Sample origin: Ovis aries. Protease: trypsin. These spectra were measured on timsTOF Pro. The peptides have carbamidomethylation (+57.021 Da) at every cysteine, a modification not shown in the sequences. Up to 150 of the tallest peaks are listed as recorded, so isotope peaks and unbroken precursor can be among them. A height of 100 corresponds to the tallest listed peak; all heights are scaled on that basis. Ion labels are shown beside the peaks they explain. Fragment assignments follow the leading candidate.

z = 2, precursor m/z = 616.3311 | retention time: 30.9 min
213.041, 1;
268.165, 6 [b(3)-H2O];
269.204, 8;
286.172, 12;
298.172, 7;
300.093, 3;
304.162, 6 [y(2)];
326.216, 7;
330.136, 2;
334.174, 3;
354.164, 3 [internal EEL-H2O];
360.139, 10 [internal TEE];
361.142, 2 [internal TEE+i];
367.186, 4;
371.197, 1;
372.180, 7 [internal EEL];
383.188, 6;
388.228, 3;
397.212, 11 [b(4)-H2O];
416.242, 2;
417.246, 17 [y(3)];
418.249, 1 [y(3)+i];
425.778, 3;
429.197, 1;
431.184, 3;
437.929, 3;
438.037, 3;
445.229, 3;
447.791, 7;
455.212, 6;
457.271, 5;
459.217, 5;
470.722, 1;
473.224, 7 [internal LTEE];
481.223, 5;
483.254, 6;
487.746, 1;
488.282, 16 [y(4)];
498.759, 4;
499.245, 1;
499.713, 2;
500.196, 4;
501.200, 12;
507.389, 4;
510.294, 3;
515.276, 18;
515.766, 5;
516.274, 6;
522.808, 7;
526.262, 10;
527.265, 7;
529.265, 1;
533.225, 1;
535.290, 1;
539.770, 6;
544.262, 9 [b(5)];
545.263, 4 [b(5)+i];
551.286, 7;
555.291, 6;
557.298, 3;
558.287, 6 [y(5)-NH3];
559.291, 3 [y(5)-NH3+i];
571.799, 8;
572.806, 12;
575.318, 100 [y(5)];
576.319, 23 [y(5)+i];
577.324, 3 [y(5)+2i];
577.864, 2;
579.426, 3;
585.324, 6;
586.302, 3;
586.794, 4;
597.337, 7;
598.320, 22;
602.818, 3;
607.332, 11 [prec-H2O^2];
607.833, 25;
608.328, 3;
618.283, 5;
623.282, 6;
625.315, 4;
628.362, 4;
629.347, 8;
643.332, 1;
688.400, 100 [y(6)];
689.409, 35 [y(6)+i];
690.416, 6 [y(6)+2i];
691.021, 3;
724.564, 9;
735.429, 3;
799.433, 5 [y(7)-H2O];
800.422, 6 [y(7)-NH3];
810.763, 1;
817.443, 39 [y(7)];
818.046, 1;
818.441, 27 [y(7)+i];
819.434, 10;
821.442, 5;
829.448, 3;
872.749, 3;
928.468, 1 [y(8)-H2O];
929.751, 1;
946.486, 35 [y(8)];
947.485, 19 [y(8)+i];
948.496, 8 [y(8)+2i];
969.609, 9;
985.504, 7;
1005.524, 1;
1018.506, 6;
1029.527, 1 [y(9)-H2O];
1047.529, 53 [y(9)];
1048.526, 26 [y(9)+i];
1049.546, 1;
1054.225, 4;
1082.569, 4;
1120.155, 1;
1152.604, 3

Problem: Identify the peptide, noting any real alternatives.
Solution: ALTEELSALER - 0.99